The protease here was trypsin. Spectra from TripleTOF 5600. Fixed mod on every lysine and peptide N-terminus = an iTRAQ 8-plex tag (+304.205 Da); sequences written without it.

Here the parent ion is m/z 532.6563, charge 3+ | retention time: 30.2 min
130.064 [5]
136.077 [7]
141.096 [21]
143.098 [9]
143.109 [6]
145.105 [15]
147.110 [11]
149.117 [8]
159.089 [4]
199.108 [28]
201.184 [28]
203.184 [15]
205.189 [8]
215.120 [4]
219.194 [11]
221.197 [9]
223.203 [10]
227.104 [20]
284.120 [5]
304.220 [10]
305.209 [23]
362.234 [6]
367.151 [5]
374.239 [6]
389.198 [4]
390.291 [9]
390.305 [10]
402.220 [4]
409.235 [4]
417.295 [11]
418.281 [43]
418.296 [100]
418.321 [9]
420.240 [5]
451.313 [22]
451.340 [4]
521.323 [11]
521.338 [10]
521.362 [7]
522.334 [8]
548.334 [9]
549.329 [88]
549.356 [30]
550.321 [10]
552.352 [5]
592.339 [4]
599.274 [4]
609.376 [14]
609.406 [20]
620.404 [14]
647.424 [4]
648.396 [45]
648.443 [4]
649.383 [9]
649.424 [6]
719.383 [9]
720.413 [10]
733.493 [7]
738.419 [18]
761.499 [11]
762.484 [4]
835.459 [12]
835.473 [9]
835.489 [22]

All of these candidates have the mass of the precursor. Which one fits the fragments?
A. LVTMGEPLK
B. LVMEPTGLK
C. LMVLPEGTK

Option C. b and y ions matched: 2 for A, 3 for B and 10 for C.

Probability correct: 99%
Labelled peaks:
- 451.313: y1+ +K
- 552.352: y2+ +T
- 609.376: y3+ +G
- 305.209: y3++
- 738.419: y4+ +E
- 835.489: y5+ +P
- 418.296: b1+ +L
- 549.329: b2+ +M
- 648.396: b3+ +V
- 761.499: b4+ +L
- 592.339: y3-NH3+
- 720.413: y4-H2O+
- 409.235: y5-H2O++
- 390.305: a1+
- 521.338: a2+
- 620.404: a3+
- 733.493: a4+
- 199.108: int(PE-CO)
- 227.104: int(PE)
- 284.120: int(PEG)